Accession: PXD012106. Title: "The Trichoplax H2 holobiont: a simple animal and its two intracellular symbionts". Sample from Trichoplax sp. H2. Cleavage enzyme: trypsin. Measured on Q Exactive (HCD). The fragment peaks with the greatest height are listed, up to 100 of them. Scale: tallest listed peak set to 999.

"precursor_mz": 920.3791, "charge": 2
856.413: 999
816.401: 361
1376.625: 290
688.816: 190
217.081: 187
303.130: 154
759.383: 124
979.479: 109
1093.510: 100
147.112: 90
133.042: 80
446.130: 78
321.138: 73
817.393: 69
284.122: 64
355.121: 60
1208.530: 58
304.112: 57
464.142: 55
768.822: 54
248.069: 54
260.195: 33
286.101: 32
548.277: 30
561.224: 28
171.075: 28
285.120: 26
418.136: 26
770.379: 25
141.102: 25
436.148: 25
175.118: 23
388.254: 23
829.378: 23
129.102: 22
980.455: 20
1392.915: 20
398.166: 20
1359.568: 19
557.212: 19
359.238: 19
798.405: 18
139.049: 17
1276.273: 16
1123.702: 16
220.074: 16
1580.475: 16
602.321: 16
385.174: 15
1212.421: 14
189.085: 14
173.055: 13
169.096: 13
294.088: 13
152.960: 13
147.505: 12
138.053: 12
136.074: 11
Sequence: TDSC[+57.0215]PADNYGPNC[+57.0215]QLK
Chance of being right: 90%
Also possible: none close
Elemental formula: C74H114N22O29S2
Monoisotopic mass: 1838.7563 Da
Intensity explained: 55%
Cleavages seen: 12 of 15
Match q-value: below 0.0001
Neutral mass: 1838.744 Da
Residues the ladder does not order: T1-D2, P5-A6, P11-N12
What each peak is: 129.102 (y1-H2O), 133.042 (immonium C(cam)), 136.074 (immonium Y), 141.102 (int PA-CO), 147.112 (y1), 169.096 (int PA), 189.085 (a2), 217.081 (b2), 220.074 (int SC[+57.0215]-CO), 248.069 (int SC[+57.0215]), 260.195 (y2), 284.122 (int PAD), 286.101 (b3-H2O), 304.112 (b3), 388.254 (y3), 398.166 (int PADN), 436.148 (a4), 446.130 (b4-H2O), 464.142 (b4), 548.277 (y4), 688.816 (y12++), 759.383 (y6), 768.822 (y13++), 816.401 (y7), 979.479 (y8), 1093.510 (y9), 1208.530 (y10), 1376.625 (y12)